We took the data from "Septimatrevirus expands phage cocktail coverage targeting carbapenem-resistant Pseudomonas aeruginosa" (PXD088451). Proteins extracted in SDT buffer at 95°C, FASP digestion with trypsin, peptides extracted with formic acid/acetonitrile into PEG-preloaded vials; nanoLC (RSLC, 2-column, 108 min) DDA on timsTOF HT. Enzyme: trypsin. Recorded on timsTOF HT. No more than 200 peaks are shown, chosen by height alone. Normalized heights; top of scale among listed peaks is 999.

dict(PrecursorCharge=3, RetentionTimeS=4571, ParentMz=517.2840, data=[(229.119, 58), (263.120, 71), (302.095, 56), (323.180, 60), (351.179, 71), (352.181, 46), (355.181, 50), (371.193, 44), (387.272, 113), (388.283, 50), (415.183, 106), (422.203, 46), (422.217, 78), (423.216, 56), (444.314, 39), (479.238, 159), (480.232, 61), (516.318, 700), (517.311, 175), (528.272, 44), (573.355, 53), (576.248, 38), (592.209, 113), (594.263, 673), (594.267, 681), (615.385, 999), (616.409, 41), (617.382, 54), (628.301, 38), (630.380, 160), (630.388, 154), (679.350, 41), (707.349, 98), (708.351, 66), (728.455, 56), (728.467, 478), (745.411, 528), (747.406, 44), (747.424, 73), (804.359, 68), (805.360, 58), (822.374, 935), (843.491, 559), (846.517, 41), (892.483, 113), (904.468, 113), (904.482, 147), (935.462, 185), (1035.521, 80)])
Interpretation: HGGVAGDIDLVELVR
Certainty: 99%
Elemental formula: C67H112N20O22
Bonds covered: 8 of 14
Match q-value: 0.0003
Measured neutral mass: 1548.830 Da
Residues whose order the peaks leave open: H1-V4, V11-E12, L13-R15
Fragment assignments: y3 (387.272), y5 (615.385), y6 (728.467), y7 (843.491), b4 (351.179), b5 (422.217), b6 (479.238), b7 (594.263), b8 (707.349), b9 (822.374), b10 (935.462), b7-H2O (576.248), b9-H2O (804.359), a8 (679.350), internal-DI (229.119), b8 isotope (708.351), b9-H2O isotope (805.360)